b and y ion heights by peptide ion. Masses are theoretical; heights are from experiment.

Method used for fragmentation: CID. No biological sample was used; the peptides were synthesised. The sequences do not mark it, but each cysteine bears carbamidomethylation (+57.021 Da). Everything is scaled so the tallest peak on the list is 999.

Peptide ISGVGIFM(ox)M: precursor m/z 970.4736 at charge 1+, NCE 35
297.09	40	y2
357.21	10	b4
414.23	130	b5
444.16	689	y3
527.32	310	b6
557.25	90	y4
614.27	350	y5
674.39	340	b7
713.34	120	y6
770.36	999	y7
821.42	719	b8
857.39	210	y8

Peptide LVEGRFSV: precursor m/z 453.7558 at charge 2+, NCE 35
205.12	10	y2
213.16	340	b2
342.20	50	b3
347.68	30	y6^2+
352.19	10	y3
395.22	150	b7^2+
397.21	50	y7^2+
555.32	20	b5
565.31	150	y5
694.35	999	y6
702.39	20	b6
789.43	50	b7
793.42	50	y7

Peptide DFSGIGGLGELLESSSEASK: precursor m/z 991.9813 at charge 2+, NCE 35
305.18	30	y3
350.13	10	b3
407.16	50	b4
434.22	60	y4
520.24	120	b5
521.26	110	y5
577.26	40	b6
590.29	20	y11^2+
608.29	150	y6
634.28	50	b7
675.34	20	y13^2+
695.32	500	y7
703.85	20	y14^2+
732.36	40	y15^2+
747.37	250	b8
788.91	70	y16^2+
804.39	80	b9
817.42	250	y17^2+
824.36	589	y8
860.93	370	y18^2+
933.43	180	b10
934.47	120	y19^2+
937.45	509	y9
1046.52	200	b11
1050.53	360	y10
1159.60	290	b12
1179.57	190	y11
1236.60	999	y12
1288.64	260	b13
1349.68	160	y13
1375.67	100	b14
1406.70	220	y14
1462.71	50	b15
1463.72	789	y15
1549.74	20	b16
1576.81	30	y16
1633.83	30	y17
1678.78	40	b17
1749.82	90	b18
1836.85	50	b19

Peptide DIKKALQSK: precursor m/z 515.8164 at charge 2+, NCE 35
229.12	20	b2
234.14	50	y2
337.71	10	y6^2+
357.21	20	b3
362.20	30	y3
401.76	390	y7^2+
442.76	20	b8^2+
458.30	999	y8^2+
475.29	100	y4
485.31	70	b4
546.32	300	y5
556.35	50	b5
669.43	50	b6
674.42	569	y6
797.49	70	b7
802.51	160	y7
884.52	40	b8

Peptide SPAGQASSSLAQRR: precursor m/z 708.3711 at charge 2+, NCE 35
256.13	160	b3
313.15	74	b4
331.22	37	y2
409.24	25	y7^2+
441.21	173	b5
452.75	49	y8^2+
459.28	49	y3
488.27	123	y9^2+
512.25	210	b6
530.32	99	y4
552.30	136	y10^2+
580.81	629	y11^2+
599.28	99	b7
616.33	999	y12^2+
621.32	136	b13^2+
643.40	173	y5
664.86	259	y13^2+
686.31	160	b8
730.43	123	y6
773.34	37	b9
817.46	86	y7
886.43	160	b10
904.50	111	y8
957.46	62	b11
975.53	99	y9
1085.52	62	b12
1103.59	49	y10
1160.61	62	y11
1231.65	25	y12
1241.62	579	b13

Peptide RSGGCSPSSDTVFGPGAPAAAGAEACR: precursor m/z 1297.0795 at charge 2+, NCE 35
406.19	50	y3
518.21	10	b5
605.25	20	b6
606.27	10	y5
663.29	30	y6
734.33	20	y7
789.33	20	b8
805.36	30	y8
876.40	30	y9
894.90	50	b19^2+
902.92	20	y19^2+
973.45	190	y10
991.39	999	b10
994.45	10	b22^2+
1044.49	40	y11
1092.44	30	b11
1101.51	20	y12
1175.51	10	y25^2+
1191.51	60	b12
1198.56	120	y13
1255.58	120	y14
1338.57	80	b13
1395.60	80	b14
1402.65	70	y15
1501.72	40	y16
1549.67	30	b16
1602.77	969	y17
1620.71	100	b17
1717.76	20	b18
1788.80	20	b19
1804.83	20	y19
1859.83	30	b20
1930.87	30	b21
1987.89	10	b22
1988.91	50	y21

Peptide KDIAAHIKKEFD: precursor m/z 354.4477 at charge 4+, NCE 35
134.04	120	y1
244.13	60	b2
281.11	40	y2
306.17	250	y7^3+
318.68	40	b6^2+
329.85	160	y8^3+
333.68	20	y5^2+
335.88	20	b9^3+
357.21	90	b3
375.22	10	b7^2+
390.22	210	y6^2+
391.22	240	y10^3+
410.16	20	y3
428.25	979	b4
429.56	230	y11^3+
439.27	10	b8^2+
458.75	350	y7^2+
494.27	999	y8^2+
499.29	20	b5
529.79	869	y9^2+
538.25	20	y4
567.84	20	b10^2+
586.33	60	y10^2+
666.35	20	y5
779.43	10	y6

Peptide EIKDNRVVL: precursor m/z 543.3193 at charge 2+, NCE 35
231.17	122	y2
243.13	54	b2
243.63	27	b4^2+
300.65	27	b5^2+
330.24	40	y3
358.21	27	y6^2+
371.23	40	b3
378.70	54	b6^2+
422.26	635	y7^2+
428.24	135	b7^2+
477.77	972	b8^2+
478.80	999	y8^2+
486.34	297	y4
600.38	338	y5
715.41	324	y6
756.40	54	b6
843.50	149	y7
855.47	81	b7
954.54	27	b8